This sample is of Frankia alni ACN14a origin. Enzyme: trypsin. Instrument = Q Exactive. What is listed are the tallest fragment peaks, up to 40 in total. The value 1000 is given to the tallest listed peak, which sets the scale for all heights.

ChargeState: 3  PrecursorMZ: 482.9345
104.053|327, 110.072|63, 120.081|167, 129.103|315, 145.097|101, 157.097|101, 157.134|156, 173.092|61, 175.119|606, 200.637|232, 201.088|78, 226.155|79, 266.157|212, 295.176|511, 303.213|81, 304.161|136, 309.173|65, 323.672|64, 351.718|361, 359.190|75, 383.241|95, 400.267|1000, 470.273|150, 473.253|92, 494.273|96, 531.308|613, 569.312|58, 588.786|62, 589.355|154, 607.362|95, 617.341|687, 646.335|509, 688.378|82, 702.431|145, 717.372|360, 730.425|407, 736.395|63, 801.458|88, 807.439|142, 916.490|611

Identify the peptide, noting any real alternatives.
- AIREFLADMPKR (confident)

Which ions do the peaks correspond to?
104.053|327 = immonium M, 110.072|63 = ?, 120.081|167 = immonium F, 129.103|315 = ?, 145.097|101 = ?, 157.097|101 = ?, 157.134|156 = a2, 173.092|61 = ?, 175.119|606 = y1, 200.637|232 = y3^2, 201.088|78 = ?, 226.155|79 = int(PK), 266.157|212 = y4^2, 295.176|511 = ?, 303.213|81 = y2, 304.161|136 = ?, 309.173|65 = b5^2, 323.672|64 = y5^2, 351.718|361 = ?, 359.190|75 = y6^2, 383.241|95 = y3-17, 400.267|1000 = y3, 470.273|150 = b4, 473.253|92 = ?, 494.273|96 = ?, 531.308|613 = y4, 569.312|58 = ?, 588.786|62 = ?, 589.355|154 = ?, 607.362|95 = ?, 617.341|687 = b5, 646.335|509 = y5, 688.378|82 = y11^2, 702.431|145 = a6, 717.372|360 = y6, 730.425|407 = b6, 736.395|63 = ?, 801.458|88 = b7, 807.439|142 = ?, 916.490|611 = b8

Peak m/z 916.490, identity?
m/z 916.490, ion b8, the first 8 residues (AIREFLAD), charge 1+.

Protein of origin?
NADH-quinone oxidoreductase subunit D (nuoD, Q0RRW5), residues 234 to 245.

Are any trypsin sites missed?
2, namely after R3 and K11.

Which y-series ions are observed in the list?
y1, y2, y3, y4, y5, y6 and y11.